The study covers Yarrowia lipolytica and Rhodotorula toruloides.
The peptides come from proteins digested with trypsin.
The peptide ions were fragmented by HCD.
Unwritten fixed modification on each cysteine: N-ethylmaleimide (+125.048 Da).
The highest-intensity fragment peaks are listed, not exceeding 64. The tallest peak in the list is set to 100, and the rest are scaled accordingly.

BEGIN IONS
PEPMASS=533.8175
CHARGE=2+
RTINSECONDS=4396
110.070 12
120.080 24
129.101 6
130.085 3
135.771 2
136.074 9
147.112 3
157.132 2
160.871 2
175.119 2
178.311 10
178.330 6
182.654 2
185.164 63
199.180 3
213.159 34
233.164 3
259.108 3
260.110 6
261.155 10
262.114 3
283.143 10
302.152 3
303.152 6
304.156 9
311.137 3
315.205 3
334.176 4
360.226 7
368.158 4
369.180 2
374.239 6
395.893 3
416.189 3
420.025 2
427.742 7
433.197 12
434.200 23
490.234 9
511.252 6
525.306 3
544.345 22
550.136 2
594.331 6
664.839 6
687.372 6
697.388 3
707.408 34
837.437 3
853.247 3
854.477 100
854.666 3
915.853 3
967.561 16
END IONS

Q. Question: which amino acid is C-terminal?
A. It is lysine (K).

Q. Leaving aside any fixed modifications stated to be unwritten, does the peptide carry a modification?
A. None to report.

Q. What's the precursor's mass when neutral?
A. The calculation (m/z − 1.00728) × 2 returns 1065.620 Da.

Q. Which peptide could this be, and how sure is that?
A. VLFYGILNK
How sure: 85%
Runners-up: VLFYGLINK (10%)
The I/L forms fit the peaks equally well.

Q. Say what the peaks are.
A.
854.48 y7
185.16 a2
707.41 y6
213.16 b2
120.08 imm F
544.35 y5
967.56 y8
261.16 y2
283.14 internal FY-CO
136.07 imm Y
360.23 b3
427.74 y7^2
374.24 y3
129.10 y1-H2O
368.16 internal FYG
334.18 internal YGI
525.31 parent-NH3^2
311.14 internal FY
147.11 y1
130.09 y1-NH3

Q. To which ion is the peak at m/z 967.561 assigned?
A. m/z 967.561 is labelled y8, which refers to the last 8 residues (LFYGILNK), charge 1+.

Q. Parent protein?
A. BY PROTMAP: gi|472585619|gb|EMS23170.1| O-acetyltransferase [Rhodosporidium toruloides NP11] gi|647400695|emb|CDR46374.1| RHTO0S12e03818g1_1 [Rhodosporidium toruloides] (FGENESH: predicted gene_14.107, A0A0K3CTX8, Rhodotorula toruloides), residues 113 to 121 (not unique: other genes encoding it, 2).